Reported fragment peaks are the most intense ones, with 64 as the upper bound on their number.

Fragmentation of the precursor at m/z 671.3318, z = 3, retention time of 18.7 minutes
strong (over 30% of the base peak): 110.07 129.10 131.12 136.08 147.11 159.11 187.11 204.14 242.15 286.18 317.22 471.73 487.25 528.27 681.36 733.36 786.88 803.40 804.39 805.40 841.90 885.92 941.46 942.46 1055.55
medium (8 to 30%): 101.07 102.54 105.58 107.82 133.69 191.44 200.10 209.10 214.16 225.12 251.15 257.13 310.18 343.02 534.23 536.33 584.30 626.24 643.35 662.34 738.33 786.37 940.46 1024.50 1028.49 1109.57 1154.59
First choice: LQAQGLQNMTHQSQHYK (prob. 90%)
Modified residues: none
Molecular formula: C85H134N28O27S
Calculated monoisotopic mass: 2010.9694 Da
Precursor mass error: +2.1 ppm
Cleavages seen: 6 of 16
Source protein: Mitochondrial nicotinamide adenine dinucleotide transporter 2 (YEA6, P39953)
Location: 66-82
Taxon: Saccharomyces cerevisiae
Residues whose order the peaks leave open: L1-Q2, A3-Q4, G5-M9, T10-Q12, S13-H15
What each peak is: 147.11 -> y1, 310.18 -> y2, 662.34 -> y5, 1028.49 -> y8, 786.37 -> y13++, 885.92 -> y15++, 242.15 -> b2, 129.10 -> y1-H2O, 841.90 -> y14-NH3++, 225.12 -> b2-NH3, 214.16 -> a2, 257.13 -> AQG internal, 101.07 -> imm Q, 110.07 -> imm H, 136.08 -> imm Y

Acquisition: Species: Saccharomyces cerevisiae. Sample details: material: mitochondria; genotype: wild type; method: Orbitrap Exploris 480, DDA positive mode. Protein cleavage by trypsin. Fragmentation mode: HCD.